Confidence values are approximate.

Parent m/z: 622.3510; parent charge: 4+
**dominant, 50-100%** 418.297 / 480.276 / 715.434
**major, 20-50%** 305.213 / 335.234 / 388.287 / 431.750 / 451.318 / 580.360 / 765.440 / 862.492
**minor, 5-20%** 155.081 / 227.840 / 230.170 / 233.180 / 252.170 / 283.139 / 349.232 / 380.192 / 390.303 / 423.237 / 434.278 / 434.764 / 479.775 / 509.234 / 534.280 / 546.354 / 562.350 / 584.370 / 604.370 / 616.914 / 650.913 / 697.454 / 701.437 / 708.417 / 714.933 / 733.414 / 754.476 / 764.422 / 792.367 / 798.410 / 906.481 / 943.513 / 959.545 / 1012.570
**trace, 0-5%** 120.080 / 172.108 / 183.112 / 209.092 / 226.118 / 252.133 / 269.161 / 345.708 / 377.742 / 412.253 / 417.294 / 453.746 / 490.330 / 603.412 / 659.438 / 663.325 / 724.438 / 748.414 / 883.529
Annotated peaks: 155.081 int(PG); 252.133 int(PPG); 283.139 int(PGQ); 305.213 cleaved tag; 345.708 y3-H2O++; 380.192 int(PPGQ); 390.303 a1; 418.297 b1; 423.237 y5-NH3++; 431.750 y5++; 451.318 y1; 480.276 y6++; 509.234 int(PPGQE); 562.350 y2-H2O; 580.360 y2; 584.370 b3-H3PO4; 604.370 int(GNK[TMTpro]); 650.913 b7-H3PO4++; 697.454 b4-H3PO4; 708.417 y3; 715.434 b8-H3PO4++; 733.414 int(GNK[TMTpro]E); 748.414 y4-NH3; 754.476 b5-H3PO4; 764.422 b8++; 765.440 y4; 862.492 y5; 959.545 y6
Peptide: [TMTpro]-LPS[Phospho]LGNK[TMTpro]EPPGQEK[TMTpro] (prob. 99%)
Chemical formula: C89[13C]21H184N21[15N]6O34P | Theoretical neutral mass: 2485.3763 Da | Intensity explained: 68% | Bond coverage: 7 of 13 | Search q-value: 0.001 | Protein's organism: Homo sapiens | Precursor neutral mass: 2485.375 Da | Order not fixed by the main ion series: P2-E8

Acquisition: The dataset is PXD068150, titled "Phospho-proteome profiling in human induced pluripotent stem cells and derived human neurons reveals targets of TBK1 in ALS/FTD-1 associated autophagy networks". organism=Homo sapiens. Protein digestion was performed with trypsin. How were the ions fragmented? By HCD.